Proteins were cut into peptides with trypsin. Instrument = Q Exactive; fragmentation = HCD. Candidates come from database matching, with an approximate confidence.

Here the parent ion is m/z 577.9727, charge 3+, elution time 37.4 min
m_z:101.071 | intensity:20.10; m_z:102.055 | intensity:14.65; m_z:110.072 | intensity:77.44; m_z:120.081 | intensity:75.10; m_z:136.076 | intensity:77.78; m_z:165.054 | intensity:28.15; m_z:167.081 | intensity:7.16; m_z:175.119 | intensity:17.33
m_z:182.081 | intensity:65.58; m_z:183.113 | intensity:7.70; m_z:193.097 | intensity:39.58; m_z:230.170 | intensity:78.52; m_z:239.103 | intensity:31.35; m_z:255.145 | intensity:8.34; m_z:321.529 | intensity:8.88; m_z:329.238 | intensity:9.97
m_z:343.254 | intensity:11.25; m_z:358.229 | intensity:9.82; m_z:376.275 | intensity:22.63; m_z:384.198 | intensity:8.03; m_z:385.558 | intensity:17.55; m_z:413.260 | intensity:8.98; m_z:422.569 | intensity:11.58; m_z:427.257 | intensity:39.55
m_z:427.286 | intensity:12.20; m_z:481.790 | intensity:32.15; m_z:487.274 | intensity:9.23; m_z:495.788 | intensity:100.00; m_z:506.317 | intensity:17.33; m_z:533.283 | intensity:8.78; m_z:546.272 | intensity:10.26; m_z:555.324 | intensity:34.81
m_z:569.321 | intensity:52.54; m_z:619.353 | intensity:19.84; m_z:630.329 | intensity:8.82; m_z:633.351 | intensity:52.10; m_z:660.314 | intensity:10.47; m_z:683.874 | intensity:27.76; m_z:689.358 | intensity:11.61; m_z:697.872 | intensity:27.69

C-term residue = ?
Y, tyrosine.

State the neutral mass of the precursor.
A neutral mass of 1730.896 Da follows from (m/z − 1.00728) × 3.

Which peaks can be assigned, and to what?
182.08 y1; 239.10 y2; 358.23 b1; 427.26 b5++; 495.79 b6++; 569.32 b7++; 633.35 b8++; 697.87 b9++; 487.27 b6-NH3++; 689.36 b9-NH3++; 101.07 imm Q; 102.06 imm E; 110.07 imm H; 120.08 imm F; 136.08 imm Y; 230.17 whole tag

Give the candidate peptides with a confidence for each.
#1 (tmt)-QLRPEHFQEVGY (99%)

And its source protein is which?
Extracellular matrix protein 1 (ECM1, Q16610), residues 32 to 43.

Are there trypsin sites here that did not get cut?
Count: 0.

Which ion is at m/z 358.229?
It is b1 at m/z 358.229: the first residue (Q), charge 1+.

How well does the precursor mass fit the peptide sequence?
Theoretical m/z = 577.9720, thus error = +1.1 ppm.